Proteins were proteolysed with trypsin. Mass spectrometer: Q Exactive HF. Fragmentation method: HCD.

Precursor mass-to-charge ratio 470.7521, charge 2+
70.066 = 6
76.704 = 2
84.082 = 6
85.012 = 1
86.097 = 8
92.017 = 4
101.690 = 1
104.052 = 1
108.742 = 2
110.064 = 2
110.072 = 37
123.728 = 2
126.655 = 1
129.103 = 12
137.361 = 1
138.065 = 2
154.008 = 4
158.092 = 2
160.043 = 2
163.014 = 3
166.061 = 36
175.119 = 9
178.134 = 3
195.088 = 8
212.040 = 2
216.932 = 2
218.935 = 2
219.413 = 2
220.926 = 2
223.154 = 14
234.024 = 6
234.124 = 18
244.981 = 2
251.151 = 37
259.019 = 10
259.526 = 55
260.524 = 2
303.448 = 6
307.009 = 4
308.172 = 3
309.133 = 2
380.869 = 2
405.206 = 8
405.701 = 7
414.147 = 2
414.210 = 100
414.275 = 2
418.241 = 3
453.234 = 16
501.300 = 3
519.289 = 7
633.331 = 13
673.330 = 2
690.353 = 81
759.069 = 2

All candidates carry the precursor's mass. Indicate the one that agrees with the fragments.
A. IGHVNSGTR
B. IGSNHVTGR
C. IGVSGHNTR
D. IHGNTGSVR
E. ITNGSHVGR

IHGNTGSVR, option D.

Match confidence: 99%
Explained peaks:
86.097  Imm-L/I
110.072  Imm-H
158.092  y1-NH3+
175.119  y1+
195.088  int. HG
223.154  a2+
251.151  b2+
308.172  b3+
309.133  int. HGN
405.206  y8-H2O++
405.701  y8-NH3++
414.210  y8++
418.241  y4+
519.289  y5+
633.331  y6+
673.330  y7-NH3+
690.353  y7+